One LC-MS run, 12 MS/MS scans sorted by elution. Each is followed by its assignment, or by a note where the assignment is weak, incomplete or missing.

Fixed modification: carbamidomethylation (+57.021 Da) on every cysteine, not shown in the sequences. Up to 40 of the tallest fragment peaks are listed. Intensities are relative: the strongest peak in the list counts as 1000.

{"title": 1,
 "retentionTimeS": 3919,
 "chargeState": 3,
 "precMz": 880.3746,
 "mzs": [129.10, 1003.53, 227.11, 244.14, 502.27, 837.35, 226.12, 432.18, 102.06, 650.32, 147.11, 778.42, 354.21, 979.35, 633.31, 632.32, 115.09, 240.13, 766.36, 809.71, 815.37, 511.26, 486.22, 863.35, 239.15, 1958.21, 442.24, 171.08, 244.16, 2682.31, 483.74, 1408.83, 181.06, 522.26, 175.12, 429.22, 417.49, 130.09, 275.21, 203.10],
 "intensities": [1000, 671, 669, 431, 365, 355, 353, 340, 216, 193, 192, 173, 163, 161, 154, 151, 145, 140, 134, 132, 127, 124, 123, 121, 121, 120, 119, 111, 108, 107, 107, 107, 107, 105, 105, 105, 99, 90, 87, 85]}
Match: SRPTS[Phospho]EGS[Phospho]DIESTEPQKQCSKK
How sure: moderate
Other possibilities: SRPTS[Phospho]EGSDIES[Phospho]TEPQKQCSKK, very weak
Peak identities (best match):
129.10,y1-H2O
1003.53,y8
227.11,b2-NH3
244.14,b2
502.27,y8 2+
226.12,int(PQ)
102.06,imm E
650.32,y5
147.11,y1
778.42,y6
354.21,int(PQK)
979.35,b9-H3PO4
633.31,y5-NH3
632.32,y5-H2O
511.26,b5-H3PO4
442.24,b4
522.26,y4
130.09,y1-NH3
275.21,y2

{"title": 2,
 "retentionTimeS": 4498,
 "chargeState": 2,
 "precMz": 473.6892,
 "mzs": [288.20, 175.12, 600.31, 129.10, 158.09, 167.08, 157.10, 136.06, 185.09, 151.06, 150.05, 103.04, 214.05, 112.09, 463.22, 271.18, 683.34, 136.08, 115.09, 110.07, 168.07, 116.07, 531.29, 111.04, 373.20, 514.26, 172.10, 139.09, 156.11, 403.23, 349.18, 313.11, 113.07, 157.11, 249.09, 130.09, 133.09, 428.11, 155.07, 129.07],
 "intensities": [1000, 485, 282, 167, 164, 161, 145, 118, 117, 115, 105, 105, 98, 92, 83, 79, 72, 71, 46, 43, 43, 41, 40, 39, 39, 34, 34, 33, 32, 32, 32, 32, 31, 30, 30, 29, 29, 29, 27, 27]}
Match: TM[Oxidation]S[Phospho]QDLR
How sure: very strong
Other possibilities: none
Peak identities:
288.20,y2
175.12,y1
600.31,y5-H3PO4
158.09,y1-NH3
185.09,b2-CH4SO
112.09,imm R-NH3
271.18,y2-NH3
531.29,y4
514.26,y4-NH3
403.23,y3
157.11,y1-H2O
249.09,b2

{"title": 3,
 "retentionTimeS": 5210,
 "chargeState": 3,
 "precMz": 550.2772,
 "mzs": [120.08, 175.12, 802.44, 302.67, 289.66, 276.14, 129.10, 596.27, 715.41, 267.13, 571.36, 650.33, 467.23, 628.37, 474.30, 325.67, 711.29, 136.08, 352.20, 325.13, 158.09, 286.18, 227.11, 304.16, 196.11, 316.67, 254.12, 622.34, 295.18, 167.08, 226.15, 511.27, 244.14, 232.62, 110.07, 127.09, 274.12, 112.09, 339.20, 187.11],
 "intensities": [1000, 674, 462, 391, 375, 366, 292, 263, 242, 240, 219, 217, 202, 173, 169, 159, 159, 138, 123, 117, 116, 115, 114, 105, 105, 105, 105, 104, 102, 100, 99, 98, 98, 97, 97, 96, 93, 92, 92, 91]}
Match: SRHT[Phospho]SVVSSGPSVLR
How sure: weak
Other possibilities: SRHTS[Phospho]VVSSGPSVLR, weak
Peak identities (best match):
175.12,y1
802.44,y8
276.14,b5-H3PO4 2+
715.41,y7
571.36,y5
650.33,b6-H3PO4
628.37,y6
474.30,y4
325.67,b6-H3PO4 2+
325.13,b5 2+
158.09,y1-NH3
286.18,y5 2+
227.11,b2-NH3
244.14,b2
232.62,b4-H3PO4 2+
110.07,imm H
112.09,imm R-NH3
187.11,int(SV)

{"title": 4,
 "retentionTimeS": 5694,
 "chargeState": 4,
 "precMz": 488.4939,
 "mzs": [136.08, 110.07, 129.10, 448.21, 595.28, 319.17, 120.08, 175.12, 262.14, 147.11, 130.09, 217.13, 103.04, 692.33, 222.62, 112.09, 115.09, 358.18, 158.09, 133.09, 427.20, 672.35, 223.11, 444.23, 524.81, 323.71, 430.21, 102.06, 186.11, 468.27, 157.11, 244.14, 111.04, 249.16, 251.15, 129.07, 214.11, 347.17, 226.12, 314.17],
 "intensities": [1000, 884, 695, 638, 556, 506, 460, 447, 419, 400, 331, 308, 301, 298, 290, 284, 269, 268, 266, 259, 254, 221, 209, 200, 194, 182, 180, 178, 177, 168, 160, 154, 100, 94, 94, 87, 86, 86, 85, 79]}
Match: RSNS[Phospho]QSYIGRPIHLDK
How sure: moderate
Other possibilities: RSNSQS[Phospho]YIGRPIHLDK, very weak
Peak identities (best match):
136.08,imm Y
110.07,imm H
129.10,y1-H2O
262.14,y2
147.11,y1
130.09,y1-NH3
112.09,imm R-NH3
358.18,b3
427.20,b4-H3PO4
524.81,y9 2+
468.27,y8 2+
244.14,b2
214.11,b4-H3PO4 2+

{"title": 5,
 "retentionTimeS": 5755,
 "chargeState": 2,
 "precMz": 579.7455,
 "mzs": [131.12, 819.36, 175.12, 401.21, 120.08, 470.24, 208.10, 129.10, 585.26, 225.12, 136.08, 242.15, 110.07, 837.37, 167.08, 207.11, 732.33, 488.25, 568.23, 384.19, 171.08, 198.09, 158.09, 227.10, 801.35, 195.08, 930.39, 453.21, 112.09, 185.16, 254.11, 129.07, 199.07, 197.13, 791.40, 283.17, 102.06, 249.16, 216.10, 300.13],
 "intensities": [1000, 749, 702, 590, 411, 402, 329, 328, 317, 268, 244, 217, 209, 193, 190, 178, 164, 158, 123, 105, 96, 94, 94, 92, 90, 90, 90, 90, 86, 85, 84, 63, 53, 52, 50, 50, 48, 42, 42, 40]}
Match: LQSFDS[Phospho]PER
How sure: very strong
Other possibilities: none
Peak identities:
819.36,y7-H3PO4
175.12,y1
401.21,y3
120.08,imm F
470.24,y4-H3PO4
585.26,y5-H3PO4
225.12,b2-NH3
242.15,b2
732.33,y6-H3PO4
384.19,y3-NH3
198.09,int(QS-H2O)
158.09,y1-NH3
227.10,int(PE)
112.09,imm R-NH3
102.06,imm E
216.10,int(QS)

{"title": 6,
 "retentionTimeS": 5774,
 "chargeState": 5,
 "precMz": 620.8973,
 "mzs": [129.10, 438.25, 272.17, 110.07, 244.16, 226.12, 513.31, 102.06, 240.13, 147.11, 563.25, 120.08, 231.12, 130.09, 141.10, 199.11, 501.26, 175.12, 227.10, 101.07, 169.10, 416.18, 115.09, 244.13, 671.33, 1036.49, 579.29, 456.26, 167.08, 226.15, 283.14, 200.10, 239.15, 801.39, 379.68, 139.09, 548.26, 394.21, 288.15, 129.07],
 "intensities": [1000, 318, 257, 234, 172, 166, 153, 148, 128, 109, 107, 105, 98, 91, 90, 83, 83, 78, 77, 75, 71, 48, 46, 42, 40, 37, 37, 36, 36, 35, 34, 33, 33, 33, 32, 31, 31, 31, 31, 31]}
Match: GDKDFPPAAAQVAHQKPHASMDKHPS[Phospho]PR
How sure: strong
Other possibilities: GDKDFPPAAAQVAHQKPHAS[Phospho]MDKHPSPR, very weak
Peak identities (best match):
438.25,y4-H3PO4
272.17,y2
110.07,imm H
240.13,int(PAA)
563.25,b5
120.08,imm F
175.12,y1
101.07,imm Q
416.18,b4
671.33,y12-H3PO4 2+
1036.49,y9-H3PO4
283.14,b3-H2O
288.15,y5-H3PO4 2+

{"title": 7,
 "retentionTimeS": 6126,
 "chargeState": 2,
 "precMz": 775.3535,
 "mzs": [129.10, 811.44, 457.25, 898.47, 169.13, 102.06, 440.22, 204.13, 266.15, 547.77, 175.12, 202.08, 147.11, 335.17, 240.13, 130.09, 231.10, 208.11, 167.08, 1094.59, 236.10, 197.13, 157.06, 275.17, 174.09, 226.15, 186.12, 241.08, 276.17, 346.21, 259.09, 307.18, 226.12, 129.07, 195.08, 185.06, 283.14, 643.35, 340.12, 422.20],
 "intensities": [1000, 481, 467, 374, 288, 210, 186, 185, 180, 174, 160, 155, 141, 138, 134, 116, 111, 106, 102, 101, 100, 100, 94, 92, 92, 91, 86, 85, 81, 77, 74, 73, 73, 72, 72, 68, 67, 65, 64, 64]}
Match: NSSS[Phospho]PVSPASVPGQR
How sure: moderate
Other possibilities: NSS[Phospho]SPVSPASVPGQR, very weak
Peak identities (best match):
811.44,y8
457.25,y4
898.47,y9
440.22,y4-NH3
175.12,y1
202.08,b2
1094.59,y11
174.09,a2
185.06,b2-NH3
283.14,int(PGQ)
643.35,y6

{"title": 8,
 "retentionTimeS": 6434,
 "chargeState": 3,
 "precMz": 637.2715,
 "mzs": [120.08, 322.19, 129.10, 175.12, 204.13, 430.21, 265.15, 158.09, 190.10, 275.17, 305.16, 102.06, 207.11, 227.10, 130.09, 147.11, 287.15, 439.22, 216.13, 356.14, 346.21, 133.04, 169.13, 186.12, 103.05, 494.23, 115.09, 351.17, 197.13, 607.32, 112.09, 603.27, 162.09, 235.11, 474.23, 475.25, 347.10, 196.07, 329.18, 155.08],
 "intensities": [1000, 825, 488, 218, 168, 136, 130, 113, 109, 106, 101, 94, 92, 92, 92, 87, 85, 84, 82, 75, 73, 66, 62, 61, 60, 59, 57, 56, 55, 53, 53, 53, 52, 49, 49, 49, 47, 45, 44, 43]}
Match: FRRS[Phospho]QSDCGELGDFR
How sure: strong
Other possibilities: none
Peak identities:
120.08,imm F
322.19,y2
175.12,y1
430.21,b7-H3PO4 2+
265.15,b4-H3PO4 2+
158.09,y1-NH3
305.16,y2-NH3
102.06,imm E
287.15,b2-NH3
133.04,imm C(cam)
494.23,y4
607.32,y5
112.09,imm R-NH3
603.27,b10-H3PO4 2+
347.10,int(CGE)
329.18,b5-H3PO4 2+

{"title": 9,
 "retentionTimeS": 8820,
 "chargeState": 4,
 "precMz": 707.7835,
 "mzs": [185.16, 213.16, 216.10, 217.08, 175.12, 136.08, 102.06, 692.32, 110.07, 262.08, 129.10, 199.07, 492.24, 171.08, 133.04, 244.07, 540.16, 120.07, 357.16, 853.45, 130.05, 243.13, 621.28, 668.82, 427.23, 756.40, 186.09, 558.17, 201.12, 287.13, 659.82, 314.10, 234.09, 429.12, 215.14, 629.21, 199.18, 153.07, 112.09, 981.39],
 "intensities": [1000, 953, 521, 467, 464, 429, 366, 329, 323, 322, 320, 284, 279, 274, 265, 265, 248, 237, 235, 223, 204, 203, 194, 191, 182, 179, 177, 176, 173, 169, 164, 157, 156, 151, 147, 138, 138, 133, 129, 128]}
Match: CTLPEHES[Phospho]PSQDISDACEAESTER
How sure: moderate
Other possibilities: CTLPEHESPS[Phospho]QDISDACEAESTER, very weak; CTLPEHESPSQDIS[Phospho]DACEAESTER, very weak
Peak identities (best match):
175.12,y1
102.06,imm E
692.32,y6
110.07,imm H
262.08,b2
492.24,y4
133.04,a1
244.07,b2-H2O
357.16,b3-H2O
621.28,y5
287.13,y2-NH3
234.09,a2
112.09,imm R-NH3
981.39,y8

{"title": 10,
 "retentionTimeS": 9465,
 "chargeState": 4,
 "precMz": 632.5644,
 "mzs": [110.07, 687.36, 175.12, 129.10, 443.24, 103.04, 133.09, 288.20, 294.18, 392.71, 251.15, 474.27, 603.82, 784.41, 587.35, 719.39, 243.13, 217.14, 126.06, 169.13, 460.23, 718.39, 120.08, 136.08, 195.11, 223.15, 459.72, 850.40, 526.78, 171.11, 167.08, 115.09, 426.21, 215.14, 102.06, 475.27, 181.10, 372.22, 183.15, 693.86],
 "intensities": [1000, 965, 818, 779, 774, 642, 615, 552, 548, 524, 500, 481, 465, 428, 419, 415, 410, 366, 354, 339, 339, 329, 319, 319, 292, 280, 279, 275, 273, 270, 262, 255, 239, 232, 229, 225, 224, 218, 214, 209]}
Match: GSPPVPGGPRQPS[Phospho]PGPTPPPFPGNR
How sure: very weak
Other possibilities: GS[Phospho]PPVPGGPRQPSPGPTPPPFPGNR, very weak; GSPPVPGGPRQPSPGPT[Phospho]PPPFPGNR, very weak
Peak identities (best match):
687.36,y6
175.12,y1
443.24,y4
294.18,int(PPV)
392.71,y7 2+
784.41,y7
120.08,imm F
426.21,y4-NH3

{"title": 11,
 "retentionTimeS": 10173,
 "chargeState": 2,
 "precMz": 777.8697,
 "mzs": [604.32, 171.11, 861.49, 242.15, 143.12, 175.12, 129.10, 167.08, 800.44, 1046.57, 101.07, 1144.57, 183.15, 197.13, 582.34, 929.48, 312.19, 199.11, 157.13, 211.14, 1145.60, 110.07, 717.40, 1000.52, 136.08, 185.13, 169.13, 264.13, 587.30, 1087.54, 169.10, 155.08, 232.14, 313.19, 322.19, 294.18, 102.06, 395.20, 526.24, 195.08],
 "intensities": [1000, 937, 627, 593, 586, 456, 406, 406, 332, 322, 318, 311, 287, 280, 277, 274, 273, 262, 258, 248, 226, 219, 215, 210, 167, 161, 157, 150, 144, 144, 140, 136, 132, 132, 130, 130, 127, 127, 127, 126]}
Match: GLAAGSAET[Phospho]LPANFR
How sure: very strong
Other possibilities: none
Peak identities:
604.32,y5
171.11,b2
242.15,b3
143.12,a2
175.12,y1
800.44,y7-H3PO4
1144.57,y11-H3PO4
183.15,int(LP-CO)
929.48,y8-H3PO4
157.13,int(LA-CO)
211.14,int(LP)
717.40,y6
1000.52,y9-H3PO4
185.13,int(LA)
587.30,y5-NH3
1087.54,y10-H3PO4
169.10,int(PA)
313.19,b4
322.19,y2
102.06,imm E

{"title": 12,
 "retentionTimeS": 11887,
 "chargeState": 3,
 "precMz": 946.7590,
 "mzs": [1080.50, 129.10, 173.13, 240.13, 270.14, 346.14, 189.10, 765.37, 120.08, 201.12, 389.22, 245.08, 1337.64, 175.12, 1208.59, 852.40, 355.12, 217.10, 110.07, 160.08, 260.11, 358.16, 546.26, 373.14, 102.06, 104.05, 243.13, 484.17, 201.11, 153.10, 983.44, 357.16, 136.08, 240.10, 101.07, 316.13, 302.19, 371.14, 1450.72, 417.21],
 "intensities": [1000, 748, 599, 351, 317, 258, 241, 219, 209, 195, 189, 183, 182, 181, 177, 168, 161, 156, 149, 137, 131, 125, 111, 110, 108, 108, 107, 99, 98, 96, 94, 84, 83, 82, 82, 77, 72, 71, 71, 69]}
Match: SLS[Phospho]FEMQQDELIEKPMSPMQYAR
How sure: strong
Other possibilities: S[Phospho]LSFEMQQDELIEKPMSPMQYAR, very weak
Peak identities (best match):
1080.50,y9
173.13,a2
270.14,b3-H3PO4
765.37,y6
120.08,imm F
201.12,b2
245.08,int(DE)
1337.64,y11
175.12,y1
1208.59,y10
852.40,y7
355.12,int(QDE-H2O)
260.11,int(MQ)
358.16,int(DEL)
546.26,b5-H3PO4
373.14,int(QDE)
102.06,imm E
104.05,imm M
243.13,int(EL)
983.44,y8
357.16,int(PMQ)
136.08,imm Y
101.07,imm Q
316.13,int(PMS)
1450.72,y12
417.21,b4-H3PO4

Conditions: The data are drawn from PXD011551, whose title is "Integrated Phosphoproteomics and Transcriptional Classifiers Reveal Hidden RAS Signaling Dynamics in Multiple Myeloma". The sample derives from Homo sapiens. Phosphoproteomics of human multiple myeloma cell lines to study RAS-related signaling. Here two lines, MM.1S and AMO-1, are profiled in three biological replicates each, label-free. The sample: health: multiple myeloma; strain: MM.1S; extract: phosphopeptide enrichment (Fe3+-IMAC). Proteolysis: trypsin. Instrument: Q Exactive Plus; fragmentation: HCD.